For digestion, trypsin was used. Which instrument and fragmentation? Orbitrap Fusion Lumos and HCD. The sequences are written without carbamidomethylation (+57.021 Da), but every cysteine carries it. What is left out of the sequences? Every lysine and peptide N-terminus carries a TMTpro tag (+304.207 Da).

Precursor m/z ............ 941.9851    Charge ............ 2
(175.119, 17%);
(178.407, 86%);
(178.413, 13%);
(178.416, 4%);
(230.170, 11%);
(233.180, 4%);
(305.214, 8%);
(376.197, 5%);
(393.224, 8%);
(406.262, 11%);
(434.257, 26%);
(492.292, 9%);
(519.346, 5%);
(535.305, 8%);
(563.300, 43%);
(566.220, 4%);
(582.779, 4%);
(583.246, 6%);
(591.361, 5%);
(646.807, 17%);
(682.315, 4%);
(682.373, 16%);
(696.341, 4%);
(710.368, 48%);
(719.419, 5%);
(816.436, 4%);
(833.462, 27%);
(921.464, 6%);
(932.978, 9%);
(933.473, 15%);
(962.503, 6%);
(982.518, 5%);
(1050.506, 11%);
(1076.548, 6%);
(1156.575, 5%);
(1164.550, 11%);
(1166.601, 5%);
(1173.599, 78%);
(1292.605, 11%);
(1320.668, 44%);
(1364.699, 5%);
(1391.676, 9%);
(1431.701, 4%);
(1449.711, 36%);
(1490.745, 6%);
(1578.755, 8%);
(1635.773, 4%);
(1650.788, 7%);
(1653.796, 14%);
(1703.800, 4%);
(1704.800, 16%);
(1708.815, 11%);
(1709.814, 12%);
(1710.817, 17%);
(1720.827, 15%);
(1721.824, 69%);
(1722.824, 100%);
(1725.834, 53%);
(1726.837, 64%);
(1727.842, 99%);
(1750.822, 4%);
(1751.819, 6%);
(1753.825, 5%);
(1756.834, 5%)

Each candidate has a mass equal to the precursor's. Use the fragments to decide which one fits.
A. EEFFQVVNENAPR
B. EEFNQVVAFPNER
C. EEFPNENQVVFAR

Choose C, EEFPNENQVVFAR. The counts of b and y ions that match are 7 for A, 7 for B and 20 for C.

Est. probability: 0.99
Peak assignments: 1173.599 is y10, 710.368 is b3, 1320.668 is y11, 563.300 is b2, 1449.711 is y12, 833.462 is y7, 434.257 is b1, 175.119 is y1, 682.373 is a3, 933.473 is prec-NH3++, 1050.506 is b6, 406.262 is a1, 1164.550 is b7, 1292.605 is b8, 932.978 is prec-H2O++, 1391.676 is b9, 492.292 is y4, 535.305 is a2, 305.214 is intact tag, 393.224 is y3, 962.503 is y8, 1076.548 is y9, 583.246 is int PNENQ, 1490.745 is b10, 921.464 is b5, 376.197 is y3-NH3, 591.361 is y5, 1156.575 is y10-NH3, 719.419 is y6, 1431.701 is y12-H2O, 682.315 is int PNENQV, 816.436 is y7-NH3